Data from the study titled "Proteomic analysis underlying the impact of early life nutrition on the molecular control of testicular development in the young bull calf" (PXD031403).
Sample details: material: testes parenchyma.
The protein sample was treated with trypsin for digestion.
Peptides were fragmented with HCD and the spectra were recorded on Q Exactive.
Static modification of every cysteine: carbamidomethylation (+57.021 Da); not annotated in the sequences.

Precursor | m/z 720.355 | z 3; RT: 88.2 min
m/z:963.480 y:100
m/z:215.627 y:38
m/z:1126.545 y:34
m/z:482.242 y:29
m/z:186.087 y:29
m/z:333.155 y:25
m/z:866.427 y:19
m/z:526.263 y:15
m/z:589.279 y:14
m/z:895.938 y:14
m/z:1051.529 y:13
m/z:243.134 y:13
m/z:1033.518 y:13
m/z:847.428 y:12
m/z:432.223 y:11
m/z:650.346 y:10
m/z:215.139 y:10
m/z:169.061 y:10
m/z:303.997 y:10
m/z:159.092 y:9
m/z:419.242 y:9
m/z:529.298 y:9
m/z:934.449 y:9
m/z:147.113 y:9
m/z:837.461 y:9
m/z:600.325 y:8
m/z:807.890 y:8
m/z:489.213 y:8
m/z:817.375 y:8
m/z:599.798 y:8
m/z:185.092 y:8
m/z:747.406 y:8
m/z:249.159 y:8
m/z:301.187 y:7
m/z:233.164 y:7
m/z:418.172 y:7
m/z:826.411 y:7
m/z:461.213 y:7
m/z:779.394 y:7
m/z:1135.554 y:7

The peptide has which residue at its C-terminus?
Lysine, K.

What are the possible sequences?
1) GQFVLAGM[Oxidation]NVYPSEFENIK (confidence 99%)

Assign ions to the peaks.
147.113 [y(1)], 169.061 [b(2)-NH3], 185.092 [internal-PS], 186.087 [b(2)], 333.155 [b(3)], 432.223 [b(4)], 482.242 [y(8)++], 650.346 [y(5)], 779.394 [y(6)], 807.890 [y(14)++], 866.427 [y(7)], 934.449 [b(9)], 963.480 [y(8)], 1033.518 [b(10)], 1051.529 [y(18)++], 1126.545 [y(9)]

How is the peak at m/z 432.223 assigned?
The ion b(4) accounts for m/z 432.223: the first 4 residues (GQFV), charge 1+.